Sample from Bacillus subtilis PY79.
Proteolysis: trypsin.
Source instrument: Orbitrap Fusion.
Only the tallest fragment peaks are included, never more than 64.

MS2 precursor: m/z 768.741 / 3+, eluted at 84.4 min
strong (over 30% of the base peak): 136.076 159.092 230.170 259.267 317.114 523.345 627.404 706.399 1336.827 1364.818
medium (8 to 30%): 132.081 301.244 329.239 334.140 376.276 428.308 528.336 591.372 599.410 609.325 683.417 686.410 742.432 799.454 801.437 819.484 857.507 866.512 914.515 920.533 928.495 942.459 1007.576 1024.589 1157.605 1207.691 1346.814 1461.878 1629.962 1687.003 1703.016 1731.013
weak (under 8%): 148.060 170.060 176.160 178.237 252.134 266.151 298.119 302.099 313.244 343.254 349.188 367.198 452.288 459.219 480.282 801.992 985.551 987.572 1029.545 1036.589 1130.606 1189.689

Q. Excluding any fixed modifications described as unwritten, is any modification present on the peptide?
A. Modified: yes (a TMT 6/10/11-plex tag on the N-terminus and a TMT 6/10/11-plex tag on K16).

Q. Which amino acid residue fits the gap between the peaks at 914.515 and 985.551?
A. The difference is 71.036, which corresponds to alanine (A), residue mass 71.037.

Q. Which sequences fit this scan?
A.
* (tmt)-LGQVNGETQYALDYFK(tmt) (prob. 90%)

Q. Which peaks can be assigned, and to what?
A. y1 (376.276) | y2 (523.345) | y3 (686.410) | y4 (801.437) | y5 (914.515) | y6 (985.551) | b1 (343.254) | b3 (528.336) | b4 (627.404) | y7-H2O (1130.606) | a4 (599.410) | imm. Y (136.076) | whole tag (230.170)

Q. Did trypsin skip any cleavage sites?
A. Zero.

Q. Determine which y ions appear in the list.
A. y1, y2, y3, y4, y5 and y6.

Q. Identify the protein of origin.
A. Manganese-dependent inorganic pyrophosphatase (ppaC, P37487), residues 39 to 54.